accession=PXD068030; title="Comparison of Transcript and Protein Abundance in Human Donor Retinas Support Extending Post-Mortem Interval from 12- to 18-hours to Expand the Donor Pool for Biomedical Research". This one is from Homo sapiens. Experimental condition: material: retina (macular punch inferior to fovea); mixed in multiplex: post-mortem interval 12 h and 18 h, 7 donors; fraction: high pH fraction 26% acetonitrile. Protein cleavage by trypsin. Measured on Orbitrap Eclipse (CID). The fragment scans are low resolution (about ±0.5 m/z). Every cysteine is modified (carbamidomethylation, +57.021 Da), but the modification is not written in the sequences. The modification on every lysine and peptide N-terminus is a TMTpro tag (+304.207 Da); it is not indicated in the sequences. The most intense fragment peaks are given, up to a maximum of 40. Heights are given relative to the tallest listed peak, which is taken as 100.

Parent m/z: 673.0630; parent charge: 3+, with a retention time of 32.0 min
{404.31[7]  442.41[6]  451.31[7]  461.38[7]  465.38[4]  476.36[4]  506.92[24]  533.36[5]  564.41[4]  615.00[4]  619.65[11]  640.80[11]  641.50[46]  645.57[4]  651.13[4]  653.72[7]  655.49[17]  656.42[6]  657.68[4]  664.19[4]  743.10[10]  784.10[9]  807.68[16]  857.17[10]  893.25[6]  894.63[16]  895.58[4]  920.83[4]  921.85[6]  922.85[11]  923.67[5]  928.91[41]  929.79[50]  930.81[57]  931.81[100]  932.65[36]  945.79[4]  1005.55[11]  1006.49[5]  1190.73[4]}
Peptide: VEGQATDEKK
ID confidence: 99%
Next best: none close
Modifications: only the fixed ones | Elemental formula: C69[13C]21H152N16[15N]6O28 | Calculated mass: 2016.1673 Da | Precursor mass error: -0.1 ppm | Protein match: SWI/SNF complex subunit SMARCC2 (SMARCC2, Q8TAQ2) | Residues: 761-770 | Measured neutral mass: 2016.167 Da | Order taken from the database: G3-A5
Explained peaks: 641.50 = y6-H2O++, 506.92 = y3++, 807.68 = y9++, 1005.55 = b7, 743.10 = y8++, 784.10 = b9++, 451.31 = y1, 404.31 = b1, 442.41 = y2++, 1006.49 = b7 isotope, 533.36 = b2, 615.00 = y5++, 564.41 = y4++